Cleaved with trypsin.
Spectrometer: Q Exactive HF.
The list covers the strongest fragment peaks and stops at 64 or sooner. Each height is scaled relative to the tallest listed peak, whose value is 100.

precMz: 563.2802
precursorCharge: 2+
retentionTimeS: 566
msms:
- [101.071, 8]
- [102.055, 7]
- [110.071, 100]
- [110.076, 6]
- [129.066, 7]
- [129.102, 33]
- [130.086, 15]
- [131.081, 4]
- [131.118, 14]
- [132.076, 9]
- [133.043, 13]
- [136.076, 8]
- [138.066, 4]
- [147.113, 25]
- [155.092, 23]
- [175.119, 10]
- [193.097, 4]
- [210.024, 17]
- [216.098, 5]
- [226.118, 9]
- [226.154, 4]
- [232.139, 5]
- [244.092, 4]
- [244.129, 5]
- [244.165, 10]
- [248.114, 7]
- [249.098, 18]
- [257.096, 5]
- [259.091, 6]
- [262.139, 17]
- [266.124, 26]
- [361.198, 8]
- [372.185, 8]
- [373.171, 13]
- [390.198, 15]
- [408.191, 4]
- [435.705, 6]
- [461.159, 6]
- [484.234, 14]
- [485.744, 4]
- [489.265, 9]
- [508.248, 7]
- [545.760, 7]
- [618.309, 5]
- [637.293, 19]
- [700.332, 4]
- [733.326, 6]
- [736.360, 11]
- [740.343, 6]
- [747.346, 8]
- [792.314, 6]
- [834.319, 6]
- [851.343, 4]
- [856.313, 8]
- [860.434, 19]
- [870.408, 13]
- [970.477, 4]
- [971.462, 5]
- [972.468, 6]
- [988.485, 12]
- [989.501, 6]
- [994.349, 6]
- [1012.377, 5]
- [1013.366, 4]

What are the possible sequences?
- HQLEEVQDK	confident

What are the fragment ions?
m/z 110.071: imm. H
m/z 129.102: y1-H2O
m/z 266.124: b2
m/z 147.113: y1
m/z 860.434: y7
m/z 637.293: b5
m/z 249.098: b2-NH3
m/z 262.139: y2
m/z 130.086: y1-NH3
m/z 390.198: y3
m/z 373.171: y3-NH3
m/z 988.485: y8
m/z 736.360: b6
m/z 489.265: y4
m/z 372.185: y3-H2O
m/z 747.346: y6
m/z 101.071: imm. Q
m/z 361.198: b3-H2O
m/z 102.055: imm. E
m/z 508.248: b4
m/z 248.114: b2-H2O
m/z 259.091: int(EE)
m/z 216.098: int(QD-CO)
m/z 244.129: y2-H2O
m/z 618.309: y5
m/z 971.462: y8-NH3
m/z 485.744: y8-H2O++
m/z 970.477: y8-H2O
m/z 244.092: int(QD)

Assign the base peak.
At m/z 110.071 the ion is imm. H, which denotes the immonium ion of histidine.

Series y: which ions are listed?
y1, y2, y3, y4, y5, y6, y7 and y8.